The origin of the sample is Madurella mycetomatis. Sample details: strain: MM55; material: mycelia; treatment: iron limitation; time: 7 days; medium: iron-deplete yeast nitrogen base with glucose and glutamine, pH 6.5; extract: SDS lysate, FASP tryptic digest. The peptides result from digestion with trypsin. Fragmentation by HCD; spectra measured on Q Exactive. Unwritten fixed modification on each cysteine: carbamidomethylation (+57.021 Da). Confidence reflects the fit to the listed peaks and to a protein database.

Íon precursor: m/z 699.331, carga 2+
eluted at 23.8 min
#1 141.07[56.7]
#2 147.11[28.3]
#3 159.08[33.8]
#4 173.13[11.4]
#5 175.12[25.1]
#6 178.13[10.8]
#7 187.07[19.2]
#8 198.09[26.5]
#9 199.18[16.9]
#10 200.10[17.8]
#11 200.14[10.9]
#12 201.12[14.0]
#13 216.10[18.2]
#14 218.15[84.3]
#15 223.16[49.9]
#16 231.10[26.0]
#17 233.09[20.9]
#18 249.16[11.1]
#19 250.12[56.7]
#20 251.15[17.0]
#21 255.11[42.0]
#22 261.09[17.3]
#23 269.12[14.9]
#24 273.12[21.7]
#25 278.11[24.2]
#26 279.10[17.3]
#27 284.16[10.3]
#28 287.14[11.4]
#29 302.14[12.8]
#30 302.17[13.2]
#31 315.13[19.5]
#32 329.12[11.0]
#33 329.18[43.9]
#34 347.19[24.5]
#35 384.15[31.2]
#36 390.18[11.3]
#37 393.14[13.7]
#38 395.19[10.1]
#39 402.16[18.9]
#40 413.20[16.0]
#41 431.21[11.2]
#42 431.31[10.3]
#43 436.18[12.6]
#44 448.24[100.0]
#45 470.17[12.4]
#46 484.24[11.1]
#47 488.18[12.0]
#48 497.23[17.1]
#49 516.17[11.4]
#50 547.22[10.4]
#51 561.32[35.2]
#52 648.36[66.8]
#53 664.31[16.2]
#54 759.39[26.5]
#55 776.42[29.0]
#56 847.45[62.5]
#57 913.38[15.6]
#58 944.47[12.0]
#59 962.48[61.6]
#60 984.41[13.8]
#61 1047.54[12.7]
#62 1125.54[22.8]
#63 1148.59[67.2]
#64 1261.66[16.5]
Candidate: GTNYDAQSITEAK (prob. 99%)
Mods: none | Molecular formula: C58H92N16O24 | Calculated mass: 1396.6470 Da | Intensity explained: 70% | Bonds covered: 11 of 12 | Source protein: Phospho-2-dehydro-3-deoxyheptonate aldolase (MMYC01_202819, A0A175W7X7) | Species: Madurella mycetomatis | Neutral mass: 1396.647 Da | Residues whose order the peaks leave open: G1-T2
Assigned peaks: 147.11 y(1), 218.15 y(2), 347.19 y(3), 448.24 y(4), 561.32 y(5), 648.36 y(6), 776.42 y(7), 847.45 y(8), 962.48 y(9), 1125.54 y(10), 159.08 b(2), 273.12 b(3), 436.18 b(4), 200.14 y(2)-H2O, 201.12 y(2)-NH3, 329.18 y(3)-H2O, 431.21 y(4)-NH3, 759.39 y(7)-NH3, 944.47 y(9)-H2O, 141.07 b(2)-H2O, 255.11 b(3)-H2O, 187.07 DA internal, 198.09 TN-H2O internal, 200.10 AQ internal, 216.10 TN internal, 231.10 TE internal, 250.12 NY-CO internal, 269.12 AQS-H2O internal, 278.11 NY internal, 279.10 YD internal, 284.16 SIT-H2O internal, 287.14 AQS internal, 302.14 TEA internal, 302.17 SIT internal, 315.13 DAQ internal, 393.14 NYD internal, 402.16 DAQS internal